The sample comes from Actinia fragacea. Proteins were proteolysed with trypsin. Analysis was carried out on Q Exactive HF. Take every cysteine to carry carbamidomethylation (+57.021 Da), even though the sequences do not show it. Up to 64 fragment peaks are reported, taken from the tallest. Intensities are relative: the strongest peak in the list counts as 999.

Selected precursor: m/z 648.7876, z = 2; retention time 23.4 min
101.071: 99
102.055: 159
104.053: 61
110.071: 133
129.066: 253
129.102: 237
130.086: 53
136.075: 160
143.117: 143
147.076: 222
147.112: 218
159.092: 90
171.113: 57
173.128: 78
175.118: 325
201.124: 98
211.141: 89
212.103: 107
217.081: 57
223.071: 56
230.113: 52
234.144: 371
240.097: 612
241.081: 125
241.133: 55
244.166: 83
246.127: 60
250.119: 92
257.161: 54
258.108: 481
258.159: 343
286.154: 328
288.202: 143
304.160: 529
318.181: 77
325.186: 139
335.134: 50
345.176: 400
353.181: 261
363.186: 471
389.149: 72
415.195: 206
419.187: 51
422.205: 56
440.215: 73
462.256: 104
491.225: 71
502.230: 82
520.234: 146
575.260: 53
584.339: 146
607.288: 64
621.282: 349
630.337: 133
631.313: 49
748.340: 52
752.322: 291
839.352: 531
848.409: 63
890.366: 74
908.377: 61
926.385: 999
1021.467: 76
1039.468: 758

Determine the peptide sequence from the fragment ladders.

Precursor m/z 648.7876, charge 2+, neutral mass 1295.561 Da.

Here is the y series, read from the C-terminus and starting from water plus a proton (19.018):
y1 175.118: +156.100 = R
y2 304.160: +129.042 = E
y3 419.187: +115.027 = D
y4 520.234: +101.047 = T
y5 621.282: +101.048 = T
y6 752.322: +131.040 = M
y7 839.352: +87.030 = S
y8 926.385: +87.033 = S
y9 1039.468: +113.083 = L/I
Step from the final y ion to the whole peptide (MH+): 257.10 = a gap consistent with A + W, or C(+57.02) + P, or E + Q

Sequence with mass gaps: <257.10>LSSMTTDER. Any L could be I.

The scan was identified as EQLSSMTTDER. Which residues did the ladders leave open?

Gap 257.10 -> EQ (257.101)
The peptide's calculated mass is 1295.566 Da.

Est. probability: 99%
Matched peaks:
- y1+, 175.118
- y2+, 304.160
- y3+, 419.187
- y4+, 520.234
- y5+, 621.282
- y6+, 752.322
- y7+, 839.352
- y8+, 926.385
- y9+, 1039.468
- b2+, 258.108
- y8-H2O+, 908.377
- y9-H2O+, 1021.467
- y10-H2O++, 575.260
- b2-H2O+, 240.097
- b2-NH3+, 241.081
- b3-H2O+, 353.181
- b4-H2O+, 440.215
- a1+, 102.055
- a2+, 230.113
- int LS-CO, 173.128
- int LS, 201.124
- int TD, 217.081
- Imm-Q, 101.071
- Imm-M, 104.053